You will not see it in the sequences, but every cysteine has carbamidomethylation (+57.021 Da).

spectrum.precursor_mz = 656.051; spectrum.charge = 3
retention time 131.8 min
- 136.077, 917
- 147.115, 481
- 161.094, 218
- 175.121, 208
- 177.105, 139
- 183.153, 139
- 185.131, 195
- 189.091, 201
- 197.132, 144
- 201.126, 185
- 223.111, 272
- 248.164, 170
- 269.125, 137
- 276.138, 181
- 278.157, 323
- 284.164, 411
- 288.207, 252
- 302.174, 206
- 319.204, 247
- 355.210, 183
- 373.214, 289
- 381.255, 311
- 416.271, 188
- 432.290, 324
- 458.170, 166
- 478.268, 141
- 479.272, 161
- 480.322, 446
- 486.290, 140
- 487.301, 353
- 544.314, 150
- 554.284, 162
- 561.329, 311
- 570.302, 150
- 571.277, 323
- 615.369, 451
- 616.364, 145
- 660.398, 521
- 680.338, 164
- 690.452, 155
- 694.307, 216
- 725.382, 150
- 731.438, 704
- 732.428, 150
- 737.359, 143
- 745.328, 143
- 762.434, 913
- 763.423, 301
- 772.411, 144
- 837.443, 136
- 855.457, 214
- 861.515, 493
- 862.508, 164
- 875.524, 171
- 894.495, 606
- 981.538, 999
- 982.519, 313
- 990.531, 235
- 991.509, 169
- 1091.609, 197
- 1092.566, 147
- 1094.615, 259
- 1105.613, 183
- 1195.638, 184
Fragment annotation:
ion	m/z
y1	175.121
y3	416.271
y4	487.301
y5	615.369
y6	762.434
y7	861.515
y8	990.531
y9	1091.609
b2	197.132
b4	381.255
b5	480.322
b7	690.452
b9	875.524
b11	1105.613
Peptide: VPLAVPLGQTEVFQALQR (0.99)
Intensity explained: 25%; Bond coverage: 12 of 17; Peptide ends: one end was not made by the enzyme

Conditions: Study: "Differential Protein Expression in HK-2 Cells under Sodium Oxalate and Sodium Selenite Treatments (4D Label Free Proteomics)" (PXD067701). This sample is of Homo sapiens origin. Recorded for this sample: strain: HK-2; material: cells. The peptides result from digestion with trypsin. Instrument: Q Exactive; fragmentation: HCD.